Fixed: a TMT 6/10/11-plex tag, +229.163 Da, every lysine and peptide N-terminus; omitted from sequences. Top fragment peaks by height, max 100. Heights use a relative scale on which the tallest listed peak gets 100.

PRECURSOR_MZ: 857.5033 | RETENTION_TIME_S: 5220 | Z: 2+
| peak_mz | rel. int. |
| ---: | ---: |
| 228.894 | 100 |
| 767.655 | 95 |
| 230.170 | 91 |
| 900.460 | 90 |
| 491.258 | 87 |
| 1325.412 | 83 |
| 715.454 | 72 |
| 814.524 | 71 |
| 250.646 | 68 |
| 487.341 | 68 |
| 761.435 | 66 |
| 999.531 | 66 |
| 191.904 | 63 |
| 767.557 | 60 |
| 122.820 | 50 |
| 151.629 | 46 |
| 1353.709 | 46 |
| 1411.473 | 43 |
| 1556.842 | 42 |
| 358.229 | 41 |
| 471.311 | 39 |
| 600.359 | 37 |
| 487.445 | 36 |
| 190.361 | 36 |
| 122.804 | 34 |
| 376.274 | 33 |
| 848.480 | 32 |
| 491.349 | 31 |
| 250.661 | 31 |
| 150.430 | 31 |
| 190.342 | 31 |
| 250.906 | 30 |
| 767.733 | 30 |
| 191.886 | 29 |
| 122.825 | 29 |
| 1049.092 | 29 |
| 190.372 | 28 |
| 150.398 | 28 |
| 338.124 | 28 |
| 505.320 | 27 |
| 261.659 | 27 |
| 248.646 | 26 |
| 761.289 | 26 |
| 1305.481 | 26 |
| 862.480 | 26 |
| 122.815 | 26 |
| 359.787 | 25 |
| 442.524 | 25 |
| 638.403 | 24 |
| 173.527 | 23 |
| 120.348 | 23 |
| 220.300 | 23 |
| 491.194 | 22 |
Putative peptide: QLEQGDVPLEK (prob. 90%)
Calculated monoisotopic mass: 1712.9714 Da; Cleavages seen: 7 of 10; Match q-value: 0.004; Protein's organism: Lacticaseibacillus rhamnosus; Neutral mass: 1712.992 Da; Order not shown by the fragments: Q4-D6, P8-L9
Assigned peaks:
ion	m/z
cleaved tag	230.17
b1	358.23
y1	376.27
b2	471.31
y2	505.32
b3	600.36
y4	715.45
y5	814.52
parent-H2O²⁺	848.48
b6	900.46
b7	999.53

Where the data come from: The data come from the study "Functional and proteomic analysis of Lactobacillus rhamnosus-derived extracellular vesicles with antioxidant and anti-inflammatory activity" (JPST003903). This sample is of Lacticaseibacillus rhamnosus origin. Proteins were proteolysed with trypsin. Frag. method: HCD.